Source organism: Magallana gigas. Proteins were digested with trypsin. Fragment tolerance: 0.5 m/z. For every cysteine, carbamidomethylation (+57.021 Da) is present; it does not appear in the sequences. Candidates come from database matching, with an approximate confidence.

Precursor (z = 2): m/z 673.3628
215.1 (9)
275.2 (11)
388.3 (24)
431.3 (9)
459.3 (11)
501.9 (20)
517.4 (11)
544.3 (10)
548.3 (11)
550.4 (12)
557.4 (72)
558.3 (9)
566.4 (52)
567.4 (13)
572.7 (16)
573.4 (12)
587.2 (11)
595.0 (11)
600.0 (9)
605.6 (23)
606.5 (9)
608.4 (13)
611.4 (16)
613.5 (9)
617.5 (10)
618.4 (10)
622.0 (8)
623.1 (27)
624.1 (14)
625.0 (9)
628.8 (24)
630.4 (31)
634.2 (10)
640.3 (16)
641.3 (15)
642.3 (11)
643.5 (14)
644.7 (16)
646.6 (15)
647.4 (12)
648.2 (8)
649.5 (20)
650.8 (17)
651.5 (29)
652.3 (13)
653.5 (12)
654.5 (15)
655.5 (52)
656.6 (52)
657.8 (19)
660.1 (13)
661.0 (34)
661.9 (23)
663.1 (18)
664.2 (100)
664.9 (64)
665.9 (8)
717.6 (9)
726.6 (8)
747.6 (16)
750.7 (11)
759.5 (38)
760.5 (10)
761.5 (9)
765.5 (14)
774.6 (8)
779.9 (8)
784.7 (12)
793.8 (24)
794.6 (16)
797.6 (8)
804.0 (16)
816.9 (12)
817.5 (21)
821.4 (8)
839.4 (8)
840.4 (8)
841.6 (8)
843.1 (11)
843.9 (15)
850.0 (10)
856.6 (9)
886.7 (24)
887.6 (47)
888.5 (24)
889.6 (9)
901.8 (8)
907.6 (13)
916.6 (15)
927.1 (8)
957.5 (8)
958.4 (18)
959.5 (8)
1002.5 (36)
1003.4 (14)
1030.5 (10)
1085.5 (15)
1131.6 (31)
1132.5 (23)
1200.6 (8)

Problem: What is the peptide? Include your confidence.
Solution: TLEDKELELGAK (almost certain, 99%)

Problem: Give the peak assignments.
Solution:
215.1 b2
275.2 y3
388.3 y4
459.3 b4
517.4 y5
557.4 y10-H2O²⁺
566.4 y10²⁺
587.2 b5
630.4 y6
664.2 precursor-H2O²⁺
759.5 y7
760.5 y7 13C
887.6 y8
888.5 y8 13C
958.4 b8
959.5 b8 13C
1002.5 y9
1003.4 y9 13C
1131.6 y10
1132.5 y10 13C